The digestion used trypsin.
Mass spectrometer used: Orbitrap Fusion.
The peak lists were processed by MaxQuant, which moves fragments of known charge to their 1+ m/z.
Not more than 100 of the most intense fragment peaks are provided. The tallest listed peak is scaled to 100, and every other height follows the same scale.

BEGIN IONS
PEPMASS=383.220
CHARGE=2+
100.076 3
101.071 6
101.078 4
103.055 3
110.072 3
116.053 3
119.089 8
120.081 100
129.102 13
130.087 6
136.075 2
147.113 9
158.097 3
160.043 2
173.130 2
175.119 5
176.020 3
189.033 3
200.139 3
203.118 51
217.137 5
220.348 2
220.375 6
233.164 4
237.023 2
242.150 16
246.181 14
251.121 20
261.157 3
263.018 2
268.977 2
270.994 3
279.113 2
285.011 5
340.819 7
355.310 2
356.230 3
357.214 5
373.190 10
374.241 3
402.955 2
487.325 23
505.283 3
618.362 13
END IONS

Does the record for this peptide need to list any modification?
None to report.

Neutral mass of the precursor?
In daltons, 764.425, from (m/z − 1.00728) × 2.

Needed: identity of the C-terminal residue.
Lysine (K).

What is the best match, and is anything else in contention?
{"FIMIGGK": "good"}

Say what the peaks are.
120.081 [immonium F]; 129.102 [y1-H2O]; 130.087 [y1-NH3]; 147.113 [y1]; 233.164 [a2]; 261.157 [b2]; 356.230 [y4-H2O]; 357.214 [y4-NH3]; 374.241 [y4]; 505.283 [b4]; 618.362 [y6]

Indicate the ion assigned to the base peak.
At m/z 120.081 the ion is immonium F, which denotes the immonium ion of phenylalanine.